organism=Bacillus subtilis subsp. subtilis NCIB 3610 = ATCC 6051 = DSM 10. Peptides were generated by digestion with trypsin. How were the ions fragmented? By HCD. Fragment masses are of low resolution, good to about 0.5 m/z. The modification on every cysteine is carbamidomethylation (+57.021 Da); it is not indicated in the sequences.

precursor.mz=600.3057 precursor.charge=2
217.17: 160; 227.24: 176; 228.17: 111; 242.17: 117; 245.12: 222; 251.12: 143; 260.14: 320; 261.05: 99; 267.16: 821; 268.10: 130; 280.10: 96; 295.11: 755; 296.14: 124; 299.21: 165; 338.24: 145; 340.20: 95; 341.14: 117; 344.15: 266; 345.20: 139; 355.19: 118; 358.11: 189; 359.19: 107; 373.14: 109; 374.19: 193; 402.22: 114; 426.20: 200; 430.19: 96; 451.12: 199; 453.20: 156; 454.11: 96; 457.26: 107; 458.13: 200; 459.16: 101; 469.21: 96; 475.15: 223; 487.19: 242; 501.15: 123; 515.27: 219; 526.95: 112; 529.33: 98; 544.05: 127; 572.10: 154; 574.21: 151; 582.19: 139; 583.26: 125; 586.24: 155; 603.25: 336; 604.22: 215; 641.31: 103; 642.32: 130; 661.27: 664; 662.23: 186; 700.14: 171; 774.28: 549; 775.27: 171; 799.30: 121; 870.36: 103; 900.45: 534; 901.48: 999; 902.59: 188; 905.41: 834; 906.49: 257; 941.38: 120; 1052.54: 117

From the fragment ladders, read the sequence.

The precursor m/z of 600.3057 at charge 2+ translates to a neutral mass of 1198.597 Da.

y series, C-terminal end first, starting from the mass of water plus a proton (19.018):
y2 338.24: +319.22 = a mass that would fit R + Y
y3 475.15: +136.91 = H
y4 574.21: +99.06 = V
y5 661.27: +87.06 = S
y6 774.28: +113.01 = L/I
y7 905.41: +131.13 = M
y8 1052.54: +147.13 = F
Difference between MH+ and the last y ion: 147.06 = F

b series, read from the N-terminus, starting from a proton (1.007):
b2 295.11: +294.10 = a mass that would fit F + F, or F + M(+15.99), or M + Y, or M(+15.99) + M(+15.99)
b3 426.20: +131.09 = M

The steps fix FFMLSVH<319.22>, where a mass stands for residues that they leave open. L is written for L/I.

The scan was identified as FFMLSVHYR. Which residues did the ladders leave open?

319.22 = YR (calculated 319.164)
Its calculated mass is 1198.596 Da, and the precursor gives 1198.597.

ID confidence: firm, 99%
Assigned peaks: 338.24 -> y2+, 475.15 -> y3+, 574.21 -> y4+, 661.27 -> y5+, 774.28 -> y6+, 905.41 -> y7+, 453.20 -> y7++, 1052.54 -> y8+, 526.95 -> y8++, 295.11 -> b2+, 426.20 -> b3+, 458.13 -> y3-NH3+, 267.16 -> a2+, 662.23 -> y5+ isotope, 775.27 -> y6+ isotope, 906.49 -> y7+ isotope